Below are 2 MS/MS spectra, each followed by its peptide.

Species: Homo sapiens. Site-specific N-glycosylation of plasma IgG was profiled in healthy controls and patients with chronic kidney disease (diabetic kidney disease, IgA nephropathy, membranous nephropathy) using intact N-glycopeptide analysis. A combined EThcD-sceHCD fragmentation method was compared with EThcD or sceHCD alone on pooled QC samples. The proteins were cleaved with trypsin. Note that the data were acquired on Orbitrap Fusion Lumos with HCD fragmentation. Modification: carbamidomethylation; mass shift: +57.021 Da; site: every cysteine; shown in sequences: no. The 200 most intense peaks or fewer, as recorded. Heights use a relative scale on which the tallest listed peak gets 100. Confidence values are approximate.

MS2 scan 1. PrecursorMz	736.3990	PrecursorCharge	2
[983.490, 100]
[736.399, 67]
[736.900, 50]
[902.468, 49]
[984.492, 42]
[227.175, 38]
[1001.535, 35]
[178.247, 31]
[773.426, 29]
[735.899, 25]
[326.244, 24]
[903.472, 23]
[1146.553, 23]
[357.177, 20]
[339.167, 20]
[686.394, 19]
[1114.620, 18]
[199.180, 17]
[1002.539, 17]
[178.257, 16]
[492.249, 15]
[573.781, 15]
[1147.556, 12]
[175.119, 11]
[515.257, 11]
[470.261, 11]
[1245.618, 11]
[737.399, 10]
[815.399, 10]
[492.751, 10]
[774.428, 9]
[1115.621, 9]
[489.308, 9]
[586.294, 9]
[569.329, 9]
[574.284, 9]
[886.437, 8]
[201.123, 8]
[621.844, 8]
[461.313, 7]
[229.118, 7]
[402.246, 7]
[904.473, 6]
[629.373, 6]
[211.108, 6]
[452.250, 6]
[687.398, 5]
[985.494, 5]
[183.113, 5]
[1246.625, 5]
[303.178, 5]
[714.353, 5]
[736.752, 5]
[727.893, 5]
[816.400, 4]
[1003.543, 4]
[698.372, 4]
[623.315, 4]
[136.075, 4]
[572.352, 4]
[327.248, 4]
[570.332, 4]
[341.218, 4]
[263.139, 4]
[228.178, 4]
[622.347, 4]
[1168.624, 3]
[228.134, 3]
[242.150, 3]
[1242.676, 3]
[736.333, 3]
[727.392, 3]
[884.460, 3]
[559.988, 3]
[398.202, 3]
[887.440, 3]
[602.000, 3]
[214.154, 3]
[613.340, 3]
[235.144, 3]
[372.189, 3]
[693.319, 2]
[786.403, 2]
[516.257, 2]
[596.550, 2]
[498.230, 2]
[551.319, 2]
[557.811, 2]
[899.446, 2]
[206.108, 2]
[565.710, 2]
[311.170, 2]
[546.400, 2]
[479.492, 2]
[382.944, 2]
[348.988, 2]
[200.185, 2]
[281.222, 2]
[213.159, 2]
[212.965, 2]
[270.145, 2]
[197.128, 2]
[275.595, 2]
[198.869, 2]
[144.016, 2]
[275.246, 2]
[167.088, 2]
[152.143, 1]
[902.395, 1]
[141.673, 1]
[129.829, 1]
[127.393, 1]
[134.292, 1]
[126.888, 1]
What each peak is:
imm(Y) 136.075
y1 175.119
a2 199.180
a2 13C 200.185
internal-LV 213.159
b2 227.175
b2 13C 228.178
internal-VY-CO 235.144
internal-VY 263.139
internal-PAT 270.145
b3 326.244
b3 13C 327.248
internal-ATQA 372.189
internal-PATQ 398.202
a4 461.313
b4 489.308
y10++ 492.249
y10++ 13C 492.751
y5-NH3 498.230
y5 515.257
y5 13C 516.257
y11++ 573.781
y11++ 13C 574.284
y6 586.294
y12++ 623.315
y7 714.353
parent-H2O++ 727.392
parent-H2O++ 13C 727.893
parent++ 736.399
parent++ 13C 736.900
parent++ 13C2 737.399
y8 815.399
y8 13C 816.400
y9 886.437
y9 13C 887.440
y10 983.490
y10 13C 984.492
y10 13C2 985.494
y11 1146.553
y11 13C 1147.556
y12 1245.618
y12 13C 1246.625
ID: LLVYPATQAPAGDR
Confidence in the match: 99%
Backbone bonds with an ion: 9 of 13 | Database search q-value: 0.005 | Protein: Protease 1 (P15636)

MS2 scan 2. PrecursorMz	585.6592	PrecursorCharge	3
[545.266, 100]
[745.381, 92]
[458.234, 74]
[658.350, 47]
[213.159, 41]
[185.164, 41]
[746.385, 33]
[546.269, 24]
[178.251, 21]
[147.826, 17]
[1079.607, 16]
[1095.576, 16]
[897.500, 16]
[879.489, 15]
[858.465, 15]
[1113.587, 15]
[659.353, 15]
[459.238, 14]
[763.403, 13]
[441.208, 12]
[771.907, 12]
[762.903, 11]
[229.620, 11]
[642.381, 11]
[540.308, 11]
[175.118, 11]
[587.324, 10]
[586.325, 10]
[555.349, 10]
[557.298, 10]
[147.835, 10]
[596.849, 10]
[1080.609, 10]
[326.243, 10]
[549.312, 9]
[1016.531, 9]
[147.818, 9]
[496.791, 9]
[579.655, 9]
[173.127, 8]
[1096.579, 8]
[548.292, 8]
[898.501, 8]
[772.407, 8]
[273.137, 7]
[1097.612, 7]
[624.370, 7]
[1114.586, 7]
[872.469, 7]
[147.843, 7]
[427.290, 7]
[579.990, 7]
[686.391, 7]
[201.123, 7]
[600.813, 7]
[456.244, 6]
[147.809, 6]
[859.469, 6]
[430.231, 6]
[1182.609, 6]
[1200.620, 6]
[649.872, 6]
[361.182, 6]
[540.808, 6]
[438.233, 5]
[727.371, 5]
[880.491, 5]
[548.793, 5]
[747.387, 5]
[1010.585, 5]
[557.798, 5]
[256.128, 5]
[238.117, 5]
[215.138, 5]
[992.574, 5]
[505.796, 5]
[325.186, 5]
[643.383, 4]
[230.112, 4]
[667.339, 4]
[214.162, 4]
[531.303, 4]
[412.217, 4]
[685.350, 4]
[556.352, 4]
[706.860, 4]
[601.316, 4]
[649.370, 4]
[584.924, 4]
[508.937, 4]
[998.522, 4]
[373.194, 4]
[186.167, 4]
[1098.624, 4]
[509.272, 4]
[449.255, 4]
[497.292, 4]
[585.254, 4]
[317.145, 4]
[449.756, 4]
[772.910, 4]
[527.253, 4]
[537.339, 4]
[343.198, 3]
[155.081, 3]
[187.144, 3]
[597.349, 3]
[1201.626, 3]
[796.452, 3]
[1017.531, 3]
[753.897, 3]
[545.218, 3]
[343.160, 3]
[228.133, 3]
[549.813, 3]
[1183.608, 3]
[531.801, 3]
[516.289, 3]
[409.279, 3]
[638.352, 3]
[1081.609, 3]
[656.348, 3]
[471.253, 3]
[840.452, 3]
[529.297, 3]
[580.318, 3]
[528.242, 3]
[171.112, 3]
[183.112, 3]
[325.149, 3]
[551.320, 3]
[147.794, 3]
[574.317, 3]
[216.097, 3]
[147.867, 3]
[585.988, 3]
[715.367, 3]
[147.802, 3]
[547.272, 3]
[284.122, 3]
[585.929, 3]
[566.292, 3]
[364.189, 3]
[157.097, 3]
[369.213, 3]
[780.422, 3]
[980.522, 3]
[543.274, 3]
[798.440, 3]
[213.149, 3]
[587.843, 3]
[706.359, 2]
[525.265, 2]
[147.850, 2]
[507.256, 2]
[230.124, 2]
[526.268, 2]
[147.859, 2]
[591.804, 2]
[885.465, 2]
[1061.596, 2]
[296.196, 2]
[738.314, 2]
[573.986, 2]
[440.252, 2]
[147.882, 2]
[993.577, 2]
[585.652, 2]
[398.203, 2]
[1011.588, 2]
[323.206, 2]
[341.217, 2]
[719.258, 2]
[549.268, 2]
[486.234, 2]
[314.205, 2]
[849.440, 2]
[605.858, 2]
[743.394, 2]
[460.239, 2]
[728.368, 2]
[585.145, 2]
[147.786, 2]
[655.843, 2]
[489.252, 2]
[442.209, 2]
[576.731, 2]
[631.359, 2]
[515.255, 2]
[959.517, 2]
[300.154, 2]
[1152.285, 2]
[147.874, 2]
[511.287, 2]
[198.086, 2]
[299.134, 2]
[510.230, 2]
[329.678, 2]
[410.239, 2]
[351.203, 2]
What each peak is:
y1 175.118
a2 185.164
a2 13C 186.167
b2 213.159
b2 13C 214.162
b3 326.243
y8-H2O++ 471.253
y10-H2O++ 548.292
y10-H2O++ 13C 548.793
y10++ 557.298
y10++ 13C 557.798
parent-H2O+++ 579.655
parent-H2O+++ 13C 579.990
parent+++ 585.652
parent+++ 13C 585.988
b5-H2O 624.370
b5 642.381
b5 13C 643.383
y12-H2O++ 706.359
y12-NH3++ 706.860
y12++ 715.367
y13-H2O++ 762.903
y13-H2O++ 13C 763.403
y13++ 771.907
y13++ 13C 772.407
y13++ 13C2 772.910
b7 796.452
y8 959.517
y9-H2O 998.522
y9 1016.531
y9 13C 1017.531
y10-H2O 1095.576
y10-H2O 13C 1096.579
y10 1113.587
y10 13C 1114.586
ID: VLLCRPGWNAVARSR
Confidence in the match: 90%
Backbone bonds with an ion: 6 of 14 | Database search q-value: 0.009 | Protein: Isoform 5 of Tumor necrosis factor receptor superfamily member 1A (TNFRSF1A, P19438-5)